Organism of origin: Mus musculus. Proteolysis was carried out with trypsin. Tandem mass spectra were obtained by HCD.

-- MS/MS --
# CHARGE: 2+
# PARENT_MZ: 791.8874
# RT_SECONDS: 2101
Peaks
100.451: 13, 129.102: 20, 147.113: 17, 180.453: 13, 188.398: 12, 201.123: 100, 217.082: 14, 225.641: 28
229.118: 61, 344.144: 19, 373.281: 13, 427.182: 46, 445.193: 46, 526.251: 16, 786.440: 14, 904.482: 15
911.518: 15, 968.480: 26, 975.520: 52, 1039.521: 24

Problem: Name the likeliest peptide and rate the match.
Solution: {"DLDTVASDM(+15.99)M(+15.99)VLLK": "firm"}

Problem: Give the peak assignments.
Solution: 201.123 is a_2, 229.118 is b_2, 975.520 is y_9-64, 427.182 is b_4-18, 445.193 is b_4, 968.480 is y_8, 1039.521 is y_9, 129.102 is y_1-18, 344.144 is b_3, 147.113 is y_1, 526.251 is b_5-18, 904.482 is y_8-64, 217.082 is int. DT, 373.281 is y_3

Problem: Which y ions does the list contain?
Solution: y1, y3, y8 and y9.